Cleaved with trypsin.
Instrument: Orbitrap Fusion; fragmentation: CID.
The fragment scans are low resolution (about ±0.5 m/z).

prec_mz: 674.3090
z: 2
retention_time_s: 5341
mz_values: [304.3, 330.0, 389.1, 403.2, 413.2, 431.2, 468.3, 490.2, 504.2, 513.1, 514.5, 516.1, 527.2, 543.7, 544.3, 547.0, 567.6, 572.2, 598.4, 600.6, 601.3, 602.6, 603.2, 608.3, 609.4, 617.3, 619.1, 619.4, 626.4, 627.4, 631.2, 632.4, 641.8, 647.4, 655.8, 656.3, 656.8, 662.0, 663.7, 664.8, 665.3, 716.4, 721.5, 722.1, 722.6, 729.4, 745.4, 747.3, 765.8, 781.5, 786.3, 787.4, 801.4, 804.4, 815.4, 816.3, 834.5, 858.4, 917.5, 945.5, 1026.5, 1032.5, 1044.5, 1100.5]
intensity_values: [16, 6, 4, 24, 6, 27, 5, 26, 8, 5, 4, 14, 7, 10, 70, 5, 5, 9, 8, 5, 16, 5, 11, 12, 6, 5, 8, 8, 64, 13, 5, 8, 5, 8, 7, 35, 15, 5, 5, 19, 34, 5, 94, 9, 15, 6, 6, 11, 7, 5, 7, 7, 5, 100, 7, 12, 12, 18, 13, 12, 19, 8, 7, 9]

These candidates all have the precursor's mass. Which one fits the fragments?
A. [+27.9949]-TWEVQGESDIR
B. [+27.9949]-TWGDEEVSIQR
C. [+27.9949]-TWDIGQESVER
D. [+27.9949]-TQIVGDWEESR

Choice C, [+27.9949]-TWDIGQESVER.

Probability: 0.90
Marked peaks: [(304.3, "y2"), (490.2, "y4"), (619.4, "y5"), (747.3, "y6"), (804.4, "y7"), (917.5, "y8"), (1032.5, "y9"), (431.2, "b3"), (544.3, "b4"), (601.3, "b5"), (858.4, "b7"), (945.5, "b8"), (1044.5, "b9"), (786.3, "y7-18"), (787.4, "y7-17"), (413.2, "b3-18"), (527.2, "b4-17"), (1026.5, "b9-18"), (403.2, "y3 or a3"), (665.3, "precursor-18(2+)")]